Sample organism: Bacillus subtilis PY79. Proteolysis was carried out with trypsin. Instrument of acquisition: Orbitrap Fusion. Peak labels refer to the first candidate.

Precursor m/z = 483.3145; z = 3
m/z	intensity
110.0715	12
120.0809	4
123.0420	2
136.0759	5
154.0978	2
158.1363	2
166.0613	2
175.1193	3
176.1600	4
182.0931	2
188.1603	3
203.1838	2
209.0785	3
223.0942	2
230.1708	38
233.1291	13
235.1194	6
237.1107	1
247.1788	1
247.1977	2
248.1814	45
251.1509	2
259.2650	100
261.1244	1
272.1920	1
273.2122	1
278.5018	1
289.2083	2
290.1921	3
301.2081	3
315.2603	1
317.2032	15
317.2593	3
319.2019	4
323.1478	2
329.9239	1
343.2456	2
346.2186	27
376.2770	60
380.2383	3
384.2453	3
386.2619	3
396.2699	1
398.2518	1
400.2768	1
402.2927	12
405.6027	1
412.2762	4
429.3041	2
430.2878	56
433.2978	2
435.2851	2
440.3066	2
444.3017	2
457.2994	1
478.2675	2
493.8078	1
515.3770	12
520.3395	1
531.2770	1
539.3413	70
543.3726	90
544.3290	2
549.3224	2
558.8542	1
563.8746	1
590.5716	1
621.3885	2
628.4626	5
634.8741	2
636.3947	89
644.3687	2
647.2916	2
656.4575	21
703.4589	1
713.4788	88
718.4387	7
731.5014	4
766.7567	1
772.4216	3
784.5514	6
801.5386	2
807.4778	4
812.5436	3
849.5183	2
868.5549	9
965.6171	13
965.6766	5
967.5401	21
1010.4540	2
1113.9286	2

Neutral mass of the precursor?
1446.922 Da, obtained as 3 × (m/z − 1.00728).

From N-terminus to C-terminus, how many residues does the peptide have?
9 residues long.

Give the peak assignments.
376.2770 → y1 +K[TMT6plex]
539.3413 → y2 +Y
636.3947 → y3 +P
317.2032 → b1 +[TMT6plex]-S
430.2878 → b2 +I
543.3726 → b3 +I
656.4575 → b4 +I
713.4788 → b5 +G
812.5436 → b6 +V
718.4387 → y4-17
412.2762 → b2-18
289.2083 → a1
402.2927 → a2
515.3770 → a3
628.4626 → a4
784.5514 → a6
233.1291 → PY-28 internal
261.1244 → PY internal
136.0759 → immonium Y
230.1708 → whole tag

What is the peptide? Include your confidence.
[TMT6plex]-SIIIGVPYK[TMT6plex] [very strong]